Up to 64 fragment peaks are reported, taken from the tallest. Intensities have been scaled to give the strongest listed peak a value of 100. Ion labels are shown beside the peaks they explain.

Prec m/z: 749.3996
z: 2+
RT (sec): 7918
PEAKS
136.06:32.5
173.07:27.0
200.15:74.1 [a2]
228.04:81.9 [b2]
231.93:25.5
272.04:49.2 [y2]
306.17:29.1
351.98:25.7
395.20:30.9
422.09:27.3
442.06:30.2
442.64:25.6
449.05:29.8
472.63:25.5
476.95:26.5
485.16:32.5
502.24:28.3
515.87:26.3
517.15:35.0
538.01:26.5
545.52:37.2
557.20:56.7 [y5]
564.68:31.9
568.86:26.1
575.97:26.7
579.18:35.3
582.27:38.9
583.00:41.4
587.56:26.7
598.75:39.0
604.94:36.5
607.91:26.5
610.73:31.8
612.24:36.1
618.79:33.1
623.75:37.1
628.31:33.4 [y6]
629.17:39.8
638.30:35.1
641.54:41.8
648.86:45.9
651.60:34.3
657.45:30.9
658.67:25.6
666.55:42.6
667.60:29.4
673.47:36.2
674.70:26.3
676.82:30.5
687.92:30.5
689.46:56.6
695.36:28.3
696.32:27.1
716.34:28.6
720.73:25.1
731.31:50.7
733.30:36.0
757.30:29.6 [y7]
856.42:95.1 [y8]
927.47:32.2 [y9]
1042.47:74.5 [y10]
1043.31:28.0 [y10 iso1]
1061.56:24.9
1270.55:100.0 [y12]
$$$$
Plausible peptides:
1. NLDLDAVEAAITPR: 99%
Mass error: +0.8 ppm; Share of listed intensity explained: 28%; Bond coverage: 8 of 13; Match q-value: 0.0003; Protein: DegT/DnrJ/EryC1/StrS aminotransferase family protein (H16_B1639, Q0K0Q0); Position in protein: 112-125; Taxon: Cupriavidus necator

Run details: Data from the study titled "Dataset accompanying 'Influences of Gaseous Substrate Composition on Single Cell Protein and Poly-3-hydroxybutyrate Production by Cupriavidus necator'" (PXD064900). The sample analysed here came from Cupriavidus necator H16. Conditions of this sample: strain: H16 (ATCC 17699); material: cell pellet; medium: defined minimal medium DSM 55 modified. The sample was digested using trypsin. The mass spectrometer was Orbitrap Fusion Lumos. The fragment scans are low resolution (about ±0.5 m/z).